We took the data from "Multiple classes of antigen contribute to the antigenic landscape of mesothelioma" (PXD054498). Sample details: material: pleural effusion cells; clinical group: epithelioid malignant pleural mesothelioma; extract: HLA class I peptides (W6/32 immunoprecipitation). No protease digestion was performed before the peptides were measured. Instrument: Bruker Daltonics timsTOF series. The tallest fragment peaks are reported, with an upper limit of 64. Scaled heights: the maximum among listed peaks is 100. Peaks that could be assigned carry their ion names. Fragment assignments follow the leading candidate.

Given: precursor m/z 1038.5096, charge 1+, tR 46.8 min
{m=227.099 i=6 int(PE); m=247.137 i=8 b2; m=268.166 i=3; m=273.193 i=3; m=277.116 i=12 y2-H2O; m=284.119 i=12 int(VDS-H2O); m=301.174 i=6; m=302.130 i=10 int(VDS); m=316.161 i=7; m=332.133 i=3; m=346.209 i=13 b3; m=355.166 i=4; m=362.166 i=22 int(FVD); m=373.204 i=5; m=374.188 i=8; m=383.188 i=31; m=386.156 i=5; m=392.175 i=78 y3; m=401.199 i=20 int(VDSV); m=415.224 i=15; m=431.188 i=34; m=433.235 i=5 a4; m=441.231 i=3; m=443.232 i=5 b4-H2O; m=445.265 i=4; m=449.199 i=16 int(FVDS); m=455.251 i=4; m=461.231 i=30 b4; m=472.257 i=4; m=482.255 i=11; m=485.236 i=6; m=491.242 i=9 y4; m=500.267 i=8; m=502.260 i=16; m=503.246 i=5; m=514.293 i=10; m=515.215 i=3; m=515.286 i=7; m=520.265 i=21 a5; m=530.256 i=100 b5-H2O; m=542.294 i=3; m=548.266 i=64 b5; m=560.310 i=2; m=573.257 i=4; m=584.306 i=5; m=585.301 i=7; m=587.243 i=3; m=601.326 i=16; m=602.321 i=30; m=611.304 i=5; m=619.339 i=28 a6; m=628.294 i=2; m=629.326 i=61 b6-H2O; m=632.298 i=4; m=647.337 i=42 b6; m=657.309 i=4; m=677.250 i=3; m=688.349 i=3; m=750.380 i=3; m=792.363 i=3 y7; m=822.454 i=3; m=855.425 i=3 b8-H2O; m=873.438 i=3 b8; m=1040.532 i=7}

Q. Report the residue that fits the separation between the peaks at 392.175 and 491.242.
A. Gap: 99.067 | Match: valine (V) | Residue mass: 99.068

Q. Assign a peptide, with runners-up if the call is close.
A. VFVDSVPEF (confidence 99%)

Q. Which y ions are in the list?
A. y3, y4 and y7.